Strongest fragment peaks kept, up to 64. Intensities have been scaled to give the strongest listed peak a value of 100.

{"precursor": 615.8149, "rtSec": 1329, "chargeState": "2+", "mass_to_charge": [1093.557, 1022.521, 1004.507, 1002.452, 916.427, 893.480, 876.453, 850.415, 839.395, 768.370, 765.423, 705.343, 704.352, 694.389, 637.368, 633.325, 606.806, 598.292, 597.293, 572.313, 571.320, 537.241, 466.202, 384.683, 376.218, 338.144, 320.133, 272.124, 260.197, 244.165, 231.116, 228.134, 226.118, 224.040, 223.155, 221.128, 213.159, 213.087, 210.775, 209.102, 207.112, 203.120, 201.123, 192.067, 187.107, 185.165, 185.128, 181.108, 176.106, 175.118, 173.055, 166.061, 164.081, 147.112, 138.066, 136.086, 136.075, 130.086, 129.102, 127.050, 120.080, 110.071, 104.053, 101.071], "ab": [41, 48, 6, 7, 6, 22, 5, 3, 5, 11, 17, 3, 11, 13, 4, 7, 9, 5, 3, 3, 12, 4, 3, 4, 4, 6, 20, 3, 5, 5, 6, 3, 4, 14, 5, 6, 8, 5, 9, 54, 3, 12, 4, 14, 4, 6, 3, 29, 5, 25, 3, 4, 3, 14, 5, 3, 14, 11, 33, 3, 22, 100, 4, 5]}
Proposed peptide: HAEQAGYSIVR (confidence 0.99)
Modifications: none | Molecular formula: C53H83N17O17 | Precursor error: -0.0 ppm | Backbone bonds with an ion: 7 of 10 | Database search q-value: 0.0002 | Neutral mass: 1229.615 Da | Stretches of unproven order: Y7-V10
Assigned peaks:
- imm Q, 101.071
- imm H, 110.071
- imm Y, 136.075
- y1, 175.118
- a2, 181.108
- internal IV-28, 185.165
- internal SI, 201.123
- b2, 209.102
- internal IV, 213.159
- b3-18, 320.133
- b3, 338.144
- b4, 466.202
- b5, 537.241
- precursor-18(2+), 606.806
- y5, 637.368
- y6, 694.389
- y7, 765.423
- y8-17, 876.453
- y8, 893.480
- y9-18, 1004.507
- y9, 1022.521
- y10, 1093.557

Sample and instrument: Peptides were generated by digestion with trypsin. Tandem mass spectra were obtained on Q Exactive HF.